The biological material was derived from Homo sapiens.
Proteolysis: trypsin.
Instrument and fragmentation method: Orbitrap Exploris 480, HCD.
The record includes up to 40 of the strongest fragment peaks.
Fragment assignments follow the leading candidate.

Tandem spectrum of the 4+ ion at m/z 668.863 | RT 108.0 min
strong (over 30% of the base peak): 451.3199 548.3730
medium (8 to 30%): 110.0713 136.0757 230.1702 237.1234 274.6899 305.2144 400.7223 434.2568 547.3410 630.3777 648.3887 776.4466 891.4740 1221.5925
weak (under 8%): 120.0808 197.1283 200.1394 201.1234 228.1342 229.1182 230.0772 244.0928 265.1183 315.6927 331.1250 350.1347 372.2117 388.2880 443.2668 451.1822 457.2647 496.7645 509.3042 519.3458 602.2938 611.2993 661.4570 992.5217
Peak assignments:
m/z 451.3199: y1
m/z 548.3730: y2
m/z 274.6899: y2²⁺
m/z 661.4570: y3
m/z 434.2568: b1
m/z 547.3410: b2
m/z 648.3887: b3
m/z 776.4466: b4
m/z 891.4740: b5
m/z 992.5217: b6
m/z 1221.5925: b8
m/z 630.3777: b3-H2O
m/z 519.3458: a2
m/z 200.1394: internal LN-CO
m/z 201.1234: internal DI-CO
m/z 228.1342: internal LN
m/z 229.1182: internal DI
m/z 230.0772: internal ND
m/z 237.1234: internal TY-CO
m/z 244.0928: internal QD
m/z 265.1183: internal TY
m/z 331.1250: internal DTN
m/z 350.1347: internal YAD
m/z 451.1822: internal TYAD
m/z 136.0757: imm Y
m/z 305.2144: whole tag
Likeliest peptide: [+304.2071]-EITQDTNDITYADLNLPK[+304.2071] - confident
Formula: C105[13C]14H192N24[15N]4O40
Intensity explained: 81%
Protein: Tyrosine-protein phosphatase non-receptor type substrate 1 (SIRPA, P78324)
Position in protein: 419-436
Observed mass: 2671.423 Da
Stretches of unproven order: N7-D8, I9-N15